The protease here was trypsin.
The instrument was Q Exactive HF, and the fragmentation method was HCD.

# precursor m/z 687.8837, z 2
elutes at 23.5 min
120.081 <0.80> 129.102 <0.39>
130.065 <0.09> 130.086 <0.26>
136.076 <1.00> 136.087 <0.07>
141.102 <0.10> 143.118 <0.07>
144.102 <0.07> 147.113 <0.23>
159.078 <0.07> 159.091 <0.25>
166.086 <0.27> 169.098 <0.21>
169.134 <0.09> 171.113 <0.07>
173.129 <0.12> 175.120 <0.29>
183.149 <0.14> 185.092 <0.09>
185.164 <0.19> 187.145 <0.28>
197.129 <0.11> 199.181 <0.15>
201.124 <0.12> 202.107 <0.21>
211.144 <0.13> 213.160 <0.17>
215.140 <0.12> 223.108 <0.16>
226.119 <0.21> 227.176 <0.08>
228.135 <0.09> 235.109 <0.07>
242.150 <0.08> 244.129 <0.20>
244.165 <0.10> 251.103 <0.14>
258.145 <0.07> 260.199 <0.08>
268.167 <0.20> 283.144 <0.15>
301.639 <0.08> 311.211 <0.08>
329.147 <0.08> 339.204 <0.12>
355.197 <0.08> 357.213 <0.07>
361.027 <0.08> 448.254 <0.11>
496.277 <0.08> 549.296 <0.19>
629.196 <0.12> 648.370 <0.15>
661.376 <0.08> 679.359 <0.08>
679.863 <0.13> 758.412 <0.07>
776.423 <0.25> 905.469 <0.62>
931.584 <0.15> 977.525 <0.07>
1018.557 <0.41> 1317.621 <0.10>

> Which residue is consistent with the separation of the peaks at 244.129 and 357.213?
For a gap of 113.084, the match is leucine or isoleucine (L/I), with residue mass 113.084.

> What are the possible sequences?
{"AATLLEQVTSSVR": "almost certain, 99%"}

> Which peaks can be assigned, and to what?
mz,ion
175.120,y(1)
226.119,b(3)-18
244.129,b(3)
339.204,b(4)-18
357.213,b(4)
448.254,y(4)
549.296,y(5)
648.370,y(6)
679.359,prec-17(2+)
679.863,prec-17(2+) 13C
758.412,y(7)-18
776.423,y(7)
905.469,y(8)
1018.557,y(9)